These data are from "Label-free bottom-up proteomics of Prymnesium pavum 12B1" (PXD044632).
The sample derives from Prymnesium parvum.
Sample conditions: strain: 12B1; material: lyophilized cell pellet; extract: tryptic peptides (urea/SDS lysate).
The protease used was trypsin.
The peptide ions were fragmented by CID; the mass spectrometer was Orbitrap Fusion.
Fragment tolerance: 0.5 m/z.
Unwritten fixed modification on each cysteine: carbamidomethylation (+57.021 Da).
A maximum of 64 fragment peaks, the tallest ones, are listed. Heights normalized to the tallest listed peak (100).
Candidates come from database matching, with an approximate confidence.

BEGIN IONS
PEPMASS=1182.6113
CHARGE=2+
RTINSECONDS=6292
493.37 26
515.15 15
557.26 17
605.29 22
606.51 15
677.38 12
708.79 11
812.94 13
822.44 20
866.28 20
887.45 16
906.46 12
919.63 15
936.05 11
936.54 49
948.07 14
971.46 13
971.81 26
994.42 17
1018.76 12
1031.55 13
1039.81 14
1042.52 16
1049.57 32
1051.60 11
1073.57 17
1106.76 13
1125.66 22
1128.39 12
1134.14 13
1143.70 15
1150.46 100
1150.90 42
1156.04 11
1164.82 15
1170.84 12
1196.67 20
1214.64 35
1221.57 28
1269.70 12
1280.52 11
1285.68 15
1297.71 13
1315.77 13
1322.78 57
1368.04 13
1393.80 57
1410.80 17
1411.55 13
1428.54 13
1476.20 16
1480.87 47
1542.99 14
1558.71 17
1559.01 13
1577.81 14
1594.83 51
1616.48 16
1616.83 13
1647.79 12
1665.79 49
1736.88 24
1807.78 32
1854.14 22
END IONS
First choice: IITASAAAANSATATLNSELSTSAK
Match confidence: confident, 99%
Competing matches: none in contention
Monoisotopic mass: 2363.2180 Da
Intensity explained: 59%
Protein: Uncharacterized protein (AB1Y20_003060, A0AB34JD70)
Location: 149-173
Organism: Prymnesium parvum
Measured neutral mass: 2363.208 Da
Ion assignments: y5 493.37; y8 822.44; y9 936.54; y10 1049.57; y11 1150.46; y12 1221.57; y13 1322.78; y14 1393.80; y15 1480.87; y16 1594.83; y17 1665.79; y18 1736.88; y19 1807.78; b6 557.26; b11 971.46; b12 1042.52; b13 1143.70; b14 1214.64; b15 1315.77; b17 1542.99; y10-H2O 1031.55; y16-NH3 1577.81; y17-H2O 1647.79; b13-H2O 1125.66; b14-H2O 1196.67; b15-H2O 1297.71; b16-H2O 1410.80